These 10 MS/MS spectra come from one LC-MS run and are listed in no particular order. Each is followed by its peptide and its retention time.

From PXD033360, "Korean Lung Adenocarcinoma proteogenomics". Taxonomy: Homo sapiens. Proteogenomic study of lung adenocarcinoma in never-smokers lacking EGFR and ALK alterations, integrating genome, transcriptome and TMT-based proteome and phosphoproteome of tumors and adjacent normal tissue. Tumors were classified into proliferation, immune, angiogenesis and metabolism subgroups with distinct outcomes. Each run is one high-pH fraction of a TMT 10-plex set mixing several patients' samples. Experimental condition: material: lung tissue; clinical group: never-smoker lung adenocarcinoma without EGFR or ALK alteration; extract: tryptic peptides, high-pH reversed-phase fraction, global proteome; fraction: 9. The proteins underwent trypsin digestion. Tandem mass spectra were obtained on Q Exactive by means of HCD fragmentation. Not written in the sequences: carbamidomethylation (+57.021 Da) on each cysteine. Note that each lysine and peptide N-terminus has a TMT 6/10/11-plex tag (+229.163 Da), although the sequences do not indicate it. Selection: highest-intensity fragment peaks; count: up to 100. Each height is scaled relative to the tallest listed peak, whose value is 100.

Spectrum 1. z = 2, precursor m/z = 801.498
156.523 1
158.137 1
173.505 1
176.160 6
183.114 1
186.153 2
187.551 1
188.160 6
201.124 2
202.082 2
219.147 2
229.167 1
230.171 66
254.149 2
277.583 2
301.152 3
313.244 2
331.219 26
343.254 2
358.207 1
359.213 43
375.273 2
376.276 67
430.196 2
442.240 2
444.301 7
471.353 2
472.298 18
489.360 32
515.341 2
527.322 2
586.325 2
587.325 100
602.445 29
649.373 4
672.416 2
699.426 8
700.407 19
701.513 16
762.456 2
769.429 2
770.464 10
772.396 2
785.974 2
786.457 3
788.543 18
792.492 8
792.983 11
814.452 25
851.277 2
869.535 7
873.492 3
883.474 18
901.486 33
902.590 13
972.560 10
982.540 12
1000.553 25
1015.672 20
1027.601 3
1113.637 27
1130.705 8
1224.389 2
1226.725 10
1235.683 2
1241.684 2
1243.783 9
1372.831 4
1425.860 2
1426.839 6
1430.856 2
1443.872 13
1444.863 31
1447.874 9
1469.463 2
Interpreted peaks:
y1	376.276
y2	489.360
y3	602.445
y4	701.513
y5	788.543
y6	902.590
y7	1015.672
y8	1130.705
y9	1243.783
b1	359.213
b2	472.298
b3	587.325
b4	700.407
b5	814.452
b6	901.486
b7	1000.553
b8	1113.637
b9	1226.725
y2-H2O	471.353
b6-H2O	883.474
b7-H2O	982.540
a1	331.219
a2	444.301
a4	672.416
a5	786.457
a6	873.492
a7	972.560
prec-H2O++	792.492
prec-NH3++	792.983
internal-NS	202.082
internal-NSV	301.152
internal-DLNS	430.196
whole tag	230.171
Sequences that fit:
- ELDLNSVLLK (confidence 0.99)
Eluted at 167.3 min

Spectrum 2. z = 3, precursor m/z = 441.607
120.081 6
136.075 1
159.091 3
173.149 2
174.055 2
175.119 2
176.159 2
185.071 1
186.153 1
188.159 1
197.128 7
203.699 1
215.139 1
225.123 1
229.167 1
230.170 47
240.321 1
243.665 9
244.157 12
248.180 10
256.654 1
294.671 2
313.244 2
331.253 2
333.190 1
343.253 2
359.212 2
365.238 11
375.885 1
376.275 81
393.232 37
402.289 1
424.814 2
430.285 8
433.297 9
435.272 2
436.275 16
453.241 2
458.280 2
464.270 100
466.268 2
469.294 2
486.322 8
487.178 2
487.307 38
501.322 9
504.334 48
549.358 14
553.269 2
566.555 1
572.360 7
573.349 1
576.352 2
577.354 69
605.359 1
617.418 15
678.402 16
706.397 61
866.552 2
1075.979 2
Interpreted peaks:
y1	376.275
y2	504.334
y3	617.418
b1	393.232
b2	464.270
b3	577.354
b4	706.397
y2-H2O	486.322
y2-NH3	487.307
y2-NH3++	244.157
a1	365.238
a2	436.275
a3	549.358
a4	678.402
Imm-Y	136.075
whole tag	230.170
Sequences that fit:
- YALELQK (confidence 0.98)
Eluted at 140.7 min

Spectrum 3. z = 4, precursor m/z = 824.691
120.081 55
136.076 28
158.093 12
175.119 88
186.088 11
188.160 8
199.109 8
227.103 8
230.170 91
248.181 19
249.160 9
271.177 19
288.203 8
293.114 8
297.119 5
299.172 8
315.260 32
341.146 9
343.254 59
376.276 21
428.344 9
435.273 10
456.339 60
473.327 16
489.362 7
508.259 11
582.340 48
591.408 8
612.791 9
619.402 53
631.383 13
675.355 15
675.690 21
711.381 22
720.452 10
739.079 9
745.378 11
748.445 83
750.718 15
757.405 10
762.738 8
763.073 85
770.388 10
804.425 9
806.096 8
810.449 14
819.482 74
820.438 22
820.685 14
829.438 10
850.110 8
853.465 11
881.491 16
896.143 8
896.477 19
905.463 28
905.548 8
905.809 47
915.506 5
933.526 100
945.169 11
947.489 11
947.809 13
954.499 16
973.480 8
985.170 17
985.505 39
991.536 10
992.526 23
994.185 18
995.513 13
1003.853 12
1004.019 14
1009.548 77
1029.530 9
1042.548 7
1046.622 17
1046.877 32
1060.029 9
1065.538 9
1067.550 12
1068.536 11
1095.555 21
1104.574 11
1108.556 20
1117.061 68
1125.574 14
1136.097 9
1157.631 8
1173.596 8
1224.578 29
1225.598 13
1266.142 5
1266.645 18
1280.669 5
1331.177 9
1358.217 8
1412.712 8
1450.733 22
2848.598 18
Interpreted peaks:
y1	175.119
y2	288.203
y3	435.273
y4	582.340
y5	711.381
y6	810.449
y7	881.491
y8	1009.548
y12	1450.733
y16+++	675.355
y18++	1125.574
y18+++	750.718
y21+++	850.110
y24+++	985.170
b1	343.254
b2	456.339
b3	619.402
b4	748.445
b5	819.482
b6	933.526
b17+++	763.073
b19+++	829.438
b22+++	954.499
y1-NH3	158.093
y2-NH3	271.177
y8-H2O	991.536
y8-NH3	992.526
y16-NH3++	1004.019
y17-NH3++	1068.536
y18-NH3++	1117.061
y19-NH3++	1173.596
y21-NH3++	1266.142
b6-H2O	915.506
a1	315.260
a2	428.344
a3	591.408
a4	720.452
prec-NH3++++	820.438
internal-AN	186.088
internal-PE-CO	199.109
internal-PE	227.103
internal-YE	293.114
internal-ANL	299.172
internal-PEN	341.146
Imm-F	120.081
Imm-Y	136.076
whole tag	230.170
y16+++ iso1	675.690
prec-NH3++++ iso1	820.685
y24+++ iso1	985.505
Sequences that fit:
- LLYEANLPENFRRPQTDQAVEFFIR (confidence 0.99)
Eluted at 164.3 min

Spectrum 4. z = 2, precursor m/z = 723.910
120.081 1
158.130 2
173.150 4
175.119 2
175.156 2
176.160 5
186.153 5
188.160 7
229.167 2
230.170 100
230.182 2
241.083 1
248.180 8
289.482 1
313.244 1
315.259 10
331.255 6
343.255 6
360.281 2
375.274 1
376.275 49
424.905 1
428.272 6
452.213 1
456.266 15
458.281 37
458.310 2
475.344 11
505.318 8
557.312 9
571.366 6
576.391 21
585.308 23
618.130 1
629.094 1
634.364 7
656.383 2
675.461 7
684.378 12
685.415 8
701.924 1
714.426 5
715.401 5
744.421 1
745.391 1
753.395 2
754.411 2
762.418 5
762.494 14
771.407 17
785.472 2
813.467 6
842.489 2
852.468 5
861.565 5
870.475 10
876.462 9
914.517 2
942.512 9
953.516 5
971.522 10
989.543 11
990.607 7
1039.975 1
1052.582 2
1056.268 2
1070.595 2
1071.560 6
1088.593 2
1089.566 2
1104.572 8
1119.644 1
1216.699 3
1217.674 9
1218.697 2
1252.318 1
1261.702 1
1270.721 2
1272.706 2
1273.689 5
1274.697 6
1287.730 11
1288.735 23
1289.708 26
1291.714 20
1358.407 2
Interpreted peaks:
y1	376.275
y2	505.318
y3	634.364
y4	762.418
y5	876.462
y6	989.543
y7	1104.572
b1	343.255
b2	458.281
b3	571.366
b4	685.415
b5	813.467
b6	942.512
b7	1071.560
y4-NH3	745.391
a1	315.259
a5	785.472
a6	914.517
prec-NH3++	715.401
whole tag	230.170
Sequences that fit:
- LDLNQEEK (confidence 0.90)
Eluted at 125.5 min

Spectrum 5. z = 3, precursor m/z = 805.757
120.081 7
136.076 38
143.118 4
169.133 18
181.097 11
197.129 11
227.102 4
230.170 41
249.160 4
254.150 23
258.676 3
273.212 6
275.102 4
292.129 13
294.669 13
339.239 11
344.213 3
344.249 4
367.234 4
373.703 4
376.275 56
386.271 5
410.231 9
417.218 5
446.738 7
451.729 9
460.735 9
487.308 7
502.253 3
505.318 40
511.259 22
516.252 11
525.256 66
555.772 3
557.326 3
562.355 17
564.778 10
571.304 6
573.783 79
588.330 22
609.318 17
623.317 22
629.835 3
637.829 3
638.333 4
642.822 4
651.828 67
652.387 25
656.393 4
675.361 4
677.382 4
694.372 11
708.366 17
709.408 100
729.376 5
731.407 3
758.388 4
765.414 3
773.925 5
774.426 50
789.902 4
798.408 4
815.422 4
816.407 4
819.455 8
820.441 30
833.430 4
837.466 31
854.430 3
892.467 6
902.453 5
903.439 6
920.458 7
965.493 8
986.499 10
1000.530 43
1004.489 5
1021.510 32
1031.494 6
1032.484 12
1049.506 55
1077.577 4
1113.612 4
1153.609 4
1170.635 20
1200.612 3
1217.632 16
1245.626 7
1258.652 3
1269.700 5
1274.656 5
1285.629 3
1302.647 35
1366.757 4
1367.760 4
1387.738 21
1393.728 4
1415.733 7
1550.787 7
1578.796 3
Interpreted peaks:
y1	376.275
y2	505.318
y3	652.387
y4	709.408
y5	837.466
y6	1000.530
y7	1113.612
y8	1170.635
y9	1269.700
y10	1366.757
b1	386.271
b3	588.330
b3++	294.669
b4	675.361
b5++	373.703
b6	833.430
b6++	417.218
b7	920.458
b7++	460.735
b8	1049.506
b8++	525.256
b9++	573.783
b10	1245.626
b10++	623.317
b11	1302.647
b11++	651.828
b12	1415.733
b12++	708.366
b13	1578.796
b13++	789.902
y2-H2O	487.308
y5-H2O	819.455
y5-NH3	820.441
y5-H2O++	410.231
y8-NH3	1153.609
b3-NH3	571.304
b5-NH3	729.376
b6-H2O	815.422
b6-NH3	816.407
b7-H2O	902.453
b7-NH3	903.439
b7-H2O++	451.729
b8-H2O	1031.494
b8-NH3	1032.484
b8-H2O++	516.252
b9-H2O++	564.778
b11-NH3	1285.629
b11-H2O++	642.822
a7	892.467
a8	1021.510
a10	1217.632
a11	1274.656
a12	1387.738
internal-PV-CO	169.133
internal-PV	197.129
internal-EP	227.102
internal-PVG	254.150
internal-YQ	292.129
internal-PVGI	367.234
Imm-F	120.081
Imm-Y	136.076
whole tag	230.170
y10 iso1	1367.760
Sequences that fit:
- RSDSASSEPVGIYQGFEK (confidence 0.99)
Eluted at 132.6 min

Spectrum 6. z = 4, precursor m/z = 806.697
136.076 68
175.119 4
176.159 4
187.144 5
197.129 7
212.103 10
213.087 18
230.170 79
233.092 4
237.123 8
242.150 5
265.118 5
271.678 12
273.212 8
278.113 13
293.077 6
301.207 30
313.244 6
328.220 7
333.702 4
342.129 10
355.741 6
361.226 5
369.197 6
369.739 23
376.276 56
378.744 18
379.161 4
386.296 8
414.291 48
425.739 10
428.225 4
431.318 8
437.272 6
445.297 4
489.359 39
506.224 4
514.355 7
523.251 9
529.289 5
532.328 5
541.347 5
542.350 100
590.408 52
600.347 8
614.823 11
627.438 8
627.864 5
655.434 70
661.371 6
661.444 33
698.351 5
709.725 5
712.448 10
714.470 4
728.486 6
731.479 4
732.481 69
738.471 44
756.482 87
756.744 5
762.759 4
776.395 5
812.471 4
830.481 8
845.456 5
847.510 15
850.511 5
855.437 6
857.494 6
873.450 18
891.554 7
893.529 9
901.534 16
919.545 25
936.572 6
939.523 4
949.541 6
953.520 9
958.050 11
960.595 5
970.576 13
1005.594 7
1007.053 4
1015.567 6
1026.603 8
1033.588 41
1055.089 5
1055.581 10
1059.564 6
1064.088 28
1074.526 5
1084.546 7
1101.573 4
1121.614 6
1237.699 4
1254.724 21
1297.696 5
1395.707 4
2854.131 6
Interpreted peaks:
y1	376.276
y2	489.359
y3	590.408
y4	661.444
y5	732.481
y6	847.510
y7	960.595
b1	301.207
b2	414.291
b3	542.350
b4	655.434
b5	756.482
b6	919.545
b7	1033.588
b13++	953.520
y5-H2O	714.470
y6-NH3	830.481
y10-CH4SO	1254.724
b5-H2O	738.471
b6-H2O	901.534
a1	273.212
a2	386.296
a3	514.355
a4	627.438
a5	728.486
a6	891.554
a7	1005.594
internal-NP	212.103
internal-PD	213.087
internal-TY-CO	237.123
internal-IQ	242.150
internal-TY	265.118
internal-YN	278.113
internal-PDE	342.129
internal-TYN	379.161
internal-SK	445.297
internal-SSK	532.328
internal-ESSK	661.371
internal-PDESSK	873.450
Imm-Y	136.076
whole tag	230.170
Sequences that fit:
- AIQLTYNPDESSKPNM[Oxidation]IDAATLK (confidence 0.90)
Eluted at 140.2 min

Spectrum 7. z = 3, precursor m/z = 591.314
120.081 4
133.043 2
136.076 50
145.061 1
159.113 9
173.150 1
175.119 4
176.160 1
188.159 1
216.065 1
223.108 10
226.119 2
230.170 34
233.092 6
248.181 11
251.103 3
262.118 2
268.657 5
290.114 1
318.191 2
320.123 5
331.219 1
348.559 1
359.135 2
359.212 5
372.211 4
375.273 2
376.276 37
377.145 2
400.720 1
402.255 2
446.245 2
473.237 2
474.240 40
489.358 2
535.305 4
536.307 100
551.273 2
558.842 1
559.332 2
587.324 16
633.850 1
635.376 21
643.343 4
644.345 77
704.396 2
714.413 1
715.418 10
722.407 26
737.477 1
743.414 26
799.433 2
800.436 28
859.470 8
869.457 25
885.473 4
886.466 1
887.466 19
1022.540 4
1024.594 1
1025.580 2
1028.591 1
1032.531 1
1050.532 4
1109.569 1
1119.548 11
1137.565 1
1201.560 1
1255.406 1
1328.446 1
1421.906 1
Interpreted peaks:
y1	376.276
y2	536.307
y2++	268.657
y3	635.376
y3++	318.191
y4	722.407
y5	885.473
b1	359.212
b2	474.240
b3	587.324
b4	644.345
b5	743.414
b6	800.436
b7	887.466
b8	1050.532
b9	1137.565
y4-H2O	704.396
b7-H2O	869.457
b9-H2O	1119.548
a1	331.219
a2	446.245
a3	559.332
a5	715.418
a7	859.470
a8	1022.540
a9	1109.569
prec++	886.466
internal-GS	145.061
internal-SY-CO	223.108
internal-SY-H2O	233.092
internal-SY	251.103
Imm-C(cam)	133.043
Imm-Y	136.076
whole tag	230.170
Sequences that fit:
- EDIGVGSYSVCK (confidence 0.99)
Eluted at 136.9 min

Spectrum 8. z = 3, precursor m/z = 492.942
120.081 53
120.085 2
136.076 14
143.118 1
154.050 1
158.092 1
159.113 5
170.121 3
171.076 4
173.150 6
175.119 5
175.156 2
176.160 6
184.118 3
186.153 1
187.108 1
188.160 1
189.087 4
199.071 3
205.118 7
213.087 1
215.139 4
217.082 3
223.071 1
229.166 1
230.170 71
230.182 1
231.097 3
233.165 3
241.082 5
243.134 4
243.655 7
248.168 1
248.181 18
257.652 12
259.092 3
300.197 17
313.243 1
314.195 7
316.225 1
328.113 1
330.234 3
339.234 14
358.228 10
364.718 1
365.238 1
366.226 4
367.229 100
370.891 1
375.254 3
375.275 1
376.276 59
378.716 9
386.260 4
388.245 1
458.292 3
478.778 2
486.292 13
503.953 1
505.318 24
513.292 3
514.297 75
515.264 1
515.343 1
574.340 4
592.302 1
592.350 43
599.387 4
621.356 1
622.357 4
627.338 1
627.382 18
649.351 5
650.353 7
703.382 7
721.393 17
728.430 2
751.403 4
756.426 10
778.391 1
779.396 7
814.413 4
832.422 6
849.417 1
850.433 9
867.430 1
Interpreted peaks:
y1	376.276
y2	505.318
y3	592.350
y4	721.393
y5	850.433
b1	367.229
b1++	184.118
b2	514.297
b2++	257.652
b3	627.382
b3++	314.195
b4	756.426
b4++	378.716
y3-H2O	574.340
y4-H2O	703.382
y5-H2O	832.422
a1	339.234
a3	599.387
a4	728.430
internal-ES-CO	189.087
internal-ES-H2O	199.071
internal-LE-CO	215.139
internal-ES	217.082
internal-EE-CO	231.097
internal-EE-H2O	241.082
internal-LE	243.134
internal-EE	259.092
Imm-F	120.081
whole tag	230.170
Sequences that fit:
- HFLEESEK (confidence 0.99)
Eluted at 107.0 min

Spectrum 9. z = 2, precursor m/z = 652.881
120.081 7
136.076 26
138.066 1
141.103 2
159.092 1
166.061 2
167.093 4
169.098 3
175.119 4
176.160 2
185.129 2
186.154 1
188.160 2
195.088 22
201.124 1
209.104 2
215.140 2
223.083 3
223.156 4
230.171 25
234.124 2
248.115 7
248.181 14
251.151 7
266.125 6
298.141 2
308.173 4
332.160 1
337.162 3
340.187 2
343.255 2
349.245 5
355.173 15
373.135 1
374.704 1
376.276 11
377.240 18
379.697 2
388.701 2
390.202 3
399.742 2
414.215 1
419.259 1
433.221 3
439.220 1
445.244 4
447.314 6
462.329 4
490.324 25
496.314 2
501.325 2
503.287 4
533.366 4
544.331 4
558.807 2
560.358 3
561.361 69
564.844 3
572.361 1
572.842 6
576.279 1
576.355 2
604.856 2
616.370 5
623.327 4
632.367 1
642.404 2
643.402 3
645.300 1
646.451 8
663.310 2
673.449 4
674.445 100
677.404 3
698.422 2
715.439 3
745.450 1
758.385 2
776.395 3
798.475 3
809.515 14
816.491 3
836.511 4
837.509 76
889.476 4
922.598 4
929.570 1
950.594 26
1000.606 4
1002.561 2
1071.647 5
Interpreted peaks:
y4	355.173
b1	377.240
b2	490.324
b3	561.361
b4	674.445
b5	837.509
b6	950.594
b7++	544.331
b8++	572.842
y4-H2O	337.162
a1	349.245
a2	462.329
a3	533.366
a4	646.451
a5	809.515
a6	922.598
internal-HG-CO	167.093
internal-LA	185.129
internal-HG	195.088
internal-LH-CO	223.156
internal-LH	251.151
internal-HGA	266.125
internal-LHG	308.173
internal-YLH	414.215
Imm-F	120.081
Imm-Y	136.076
whole tag	230.171
Sequences that fit:
- FLALYLHGAA (confidence 0.99)
Eluted at 167.9 min

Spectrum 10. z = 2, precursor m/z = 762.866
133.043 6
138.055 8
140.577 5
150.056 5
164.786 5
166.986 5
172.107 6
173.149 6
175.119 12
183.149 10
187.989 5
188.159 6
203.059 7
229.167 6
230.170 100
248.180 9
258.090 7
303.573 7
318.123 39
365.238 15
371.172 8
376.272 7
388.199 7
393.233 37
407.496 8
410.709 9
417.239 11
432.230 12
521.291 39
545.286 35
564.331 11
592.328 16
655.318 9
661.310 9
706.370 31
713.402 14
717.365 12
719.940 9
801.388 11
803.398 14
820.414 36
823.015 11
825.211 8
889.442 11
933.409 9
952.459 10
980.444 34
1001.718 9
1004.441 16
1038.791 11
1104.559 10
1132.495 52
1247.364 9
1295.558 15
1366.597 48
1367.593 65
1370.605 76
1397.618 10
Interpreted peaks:
y1	175.119
y4	545.286
y7	933.409
y8	1004.441
y9	1132.495
b1	393.233
b2	521.291
b3	592.328
b4	706.370
b5	820.414
b6	980.444
y2-NH3	318.123
a1	365.238
a3	564.331
internal-CPI	371.172
Imm-C(cam)	133.043
whole tag	230.170
Sequences that fit:
- YQANNCPICR (confidence 0.99)
Eluted at 96.7 min